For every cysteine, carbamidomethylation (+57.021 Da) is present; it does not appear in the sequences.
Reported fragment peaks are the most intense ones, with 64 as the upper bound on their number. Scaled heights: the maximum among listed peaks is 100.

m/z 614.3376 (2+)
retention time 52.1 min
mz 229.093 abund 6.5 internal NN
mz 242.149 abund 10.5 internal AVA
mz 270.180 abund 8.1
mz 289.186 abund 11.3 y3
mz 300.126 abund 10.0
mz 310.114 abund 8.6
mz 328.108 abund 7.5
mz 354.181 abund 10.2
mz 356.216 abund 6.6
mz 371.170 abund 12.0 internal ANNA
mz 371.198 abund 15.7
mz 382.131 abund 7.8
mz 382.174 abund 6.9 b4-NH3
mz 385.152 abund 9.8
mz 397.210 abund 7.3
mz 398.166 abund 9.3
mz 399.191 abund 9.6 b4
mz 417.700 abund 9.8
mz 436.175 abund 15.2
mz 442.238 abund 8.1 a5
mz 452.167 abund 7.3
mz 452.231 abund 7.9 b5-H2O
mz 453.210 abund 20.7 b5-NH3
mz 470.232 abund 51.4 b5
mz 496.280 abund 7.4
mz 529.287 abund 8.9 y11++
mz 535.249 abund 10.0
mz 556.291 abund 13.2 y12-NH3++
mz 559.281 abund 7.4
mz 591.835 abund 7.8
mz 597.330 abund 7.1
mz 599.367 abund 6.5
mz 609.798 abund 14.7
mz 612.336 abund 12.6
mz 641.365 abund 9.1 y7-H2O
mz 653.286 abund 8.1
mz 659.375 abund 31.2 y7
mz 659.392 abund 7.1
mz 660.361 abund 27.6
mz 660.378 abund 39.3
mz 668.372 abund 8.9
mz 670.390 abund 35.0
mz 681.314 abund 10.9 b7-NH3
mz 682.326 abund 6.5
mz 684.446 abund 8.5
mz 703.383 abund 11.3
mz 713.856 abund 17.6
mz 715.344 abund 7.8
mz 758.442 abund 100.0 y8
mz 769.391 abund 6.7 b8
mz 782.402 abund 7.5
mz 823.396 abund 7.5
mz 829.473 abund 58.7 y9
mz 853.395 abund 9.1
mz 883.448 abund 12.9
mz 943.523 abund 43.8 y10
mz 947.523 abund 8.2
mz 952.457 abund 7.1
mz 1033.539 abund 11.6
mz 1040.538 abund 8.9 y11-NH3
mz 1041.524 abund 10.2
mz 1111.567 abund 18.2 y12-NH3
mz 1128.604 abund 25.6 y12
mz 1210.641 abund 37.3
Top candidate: VANNAVEAVAAAK
Posterior probability: 99%
Alternative assignments: none
Mods: none | Molecular formula: C52H90N16O18 | Calculated mass: 1226.6619 Da | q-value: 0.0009 | From protein: Succinate--CoA ligase [ADP-forming] subunit beta (sucC, A5FHX8) | Protein positions: 24-36 | Taxon: Flavobacterium johnsoniae | Residues the ladder does not order: E7-A8, V9-A10, A11-K13

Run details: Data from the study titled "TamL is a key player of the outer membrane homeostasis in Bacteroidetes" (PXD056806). Source species: Flavobacterium johnsoniae. Conditions of this sample: medium: CYE medium. Proteolysis: trypsin. The instrument was timsTOF Pro.